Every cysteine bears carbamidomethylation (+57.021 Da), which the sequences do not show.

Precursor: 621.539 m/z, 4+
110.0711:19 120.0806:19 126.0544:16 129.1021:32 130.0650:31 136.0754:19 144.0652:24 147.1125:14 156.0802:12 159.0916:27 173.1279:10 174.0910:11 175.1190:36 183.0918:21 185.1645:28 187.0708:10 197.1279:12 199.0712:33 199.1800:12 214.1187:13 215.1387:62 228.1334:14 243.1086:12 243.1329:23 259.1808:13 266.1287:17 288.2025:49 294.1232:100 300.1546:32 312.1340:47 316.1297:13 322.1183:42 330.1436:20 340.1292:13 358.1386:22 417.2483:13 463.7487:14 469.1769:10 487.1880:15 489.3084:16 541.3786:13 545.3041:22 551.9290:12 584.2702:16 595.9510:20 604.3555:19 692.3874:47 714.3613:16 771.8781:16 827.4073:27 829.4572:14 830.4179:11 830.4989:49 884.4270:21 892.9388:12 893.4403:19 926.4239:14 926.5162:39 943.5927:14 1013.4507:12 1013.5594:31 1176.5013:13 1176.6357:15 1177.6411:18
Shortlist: {"[+42.0106]-EWEIVNQDNHYSPHFQEIR": 0.90}
PTMs: acetylation on the N-terminus | Chemical formula: C111H155N31O35 | Calculated monoisotopic mass: 2482.1302 Da | Matched intensity: 22% | Species: Homo sapiens | Order taken from the database: E1-W2, I4-S12, P13-F15
Annotation: y1 at 175.1190, y2 at 288.2025, y3 at 417.2483, y4 at 545.3041, y7^2 at 463.7487, b2 at 358.1386, b3 at 487.1880, b2-H2O at 340.1292, b3-H2O at 469.1769, a1 at 144.0652, a2 at 330.1436, immonium H at 110.0711, immonium F at 120.0806, immonium Y at 136.0754, immonium W at 159.0916

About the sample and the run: Sample origin: Homo sapiens. Recorded for this sample: clinical group: histologically normal; time: adult; material: adrenal gland; extract: SDS-PAGE gel protein fractionation; method: gel fractionation, LTQ Orbitrap Elite; fraction: 10. enzyme=trypsin. MS/MS fragmentation: HCD.